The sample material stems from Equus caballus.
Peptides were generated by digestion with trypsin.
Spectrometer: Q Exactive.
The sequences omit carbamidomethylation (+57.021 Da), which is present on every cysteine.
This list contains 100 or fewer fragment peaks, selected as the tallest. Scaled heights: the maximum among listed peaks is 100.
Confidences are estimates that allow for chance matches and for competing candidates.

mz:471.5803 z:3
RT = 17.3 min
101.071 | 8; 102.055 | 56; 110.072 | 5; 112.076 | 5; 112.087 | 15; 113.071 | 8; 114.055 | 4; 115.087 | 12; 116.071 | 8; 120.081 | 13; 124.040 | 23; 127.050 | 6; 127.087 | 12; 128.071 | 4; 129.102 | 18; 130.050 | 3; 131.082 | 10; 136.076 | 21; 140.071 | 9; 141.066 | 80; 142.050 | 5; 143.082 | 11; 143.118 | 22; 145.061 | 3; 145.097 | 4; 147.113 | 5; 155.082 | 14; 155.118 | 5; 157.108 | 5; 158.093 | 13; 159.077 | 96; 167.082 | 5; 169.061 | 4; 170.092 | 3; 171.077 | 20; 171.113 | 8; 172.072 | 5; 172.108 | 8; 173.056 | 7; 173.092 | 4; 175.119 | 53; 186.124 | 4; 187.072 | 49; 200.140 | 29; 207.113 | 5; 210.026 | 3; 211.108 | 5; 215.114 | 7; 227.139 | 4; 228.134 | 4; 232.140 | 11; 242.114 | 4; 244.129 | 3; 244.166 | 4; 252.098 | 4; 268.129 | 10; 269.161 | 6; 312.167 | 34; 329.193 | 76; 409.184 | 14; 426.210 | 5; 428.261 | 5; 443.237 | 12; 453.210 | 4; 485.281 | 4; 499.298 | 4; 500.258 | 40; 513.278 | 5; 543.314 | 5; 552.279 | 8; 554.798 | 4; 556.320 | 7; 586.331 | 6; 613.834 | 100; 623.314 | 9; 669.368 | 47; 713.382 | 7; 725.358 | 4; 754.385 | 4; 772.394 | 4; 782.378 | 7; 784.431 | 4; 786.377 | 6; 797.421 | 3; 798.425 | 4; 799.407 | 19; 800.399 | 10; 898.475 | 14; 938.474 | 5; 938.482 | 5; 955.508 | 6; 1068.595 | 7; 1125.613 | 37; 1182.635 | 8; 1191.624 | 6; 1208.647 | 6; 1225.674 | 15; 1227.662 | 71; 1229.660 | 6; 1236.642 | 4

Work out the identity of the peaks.
175.119 [y1] | 232.140 [y2] | 329.193 [y3] | 443.237 [y4] | 500.258 [y5] | 799.407 [y8] | 955.508 [y9] | 1068.595 [y10] | 1125.613 [y11] | 613.834 [y12²⁺] | 187.072 [b2] | 157.108 [y1-H2O] | 158.093 [y1-NH3] | 215.114 [y2-NH3] | 312.167 [y3-NH3] | 426.210 [y4-NH3] | 725.358 [y7-NH3] | 938.482 [y9-NH3] | 554.798 [y11-NH3²⁺] | 1208.647 [y12-H2O] | 169.061 [b2-H2O] | 782.378 [b8-H2O] | 159.077 [a2] | 127.087 [PG-CO internal] | 143.118 [GL-CO internal] | 155.082 [PG internal] | 171.113 [GL internal] | 172.072 [GN internal] | 428.261 [TGLR internal] | 102.055 [immonium E] | 112.087 [immonium R-NH3]

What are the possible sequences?
GETGLRGEIGNPGR
Confidence: 0.99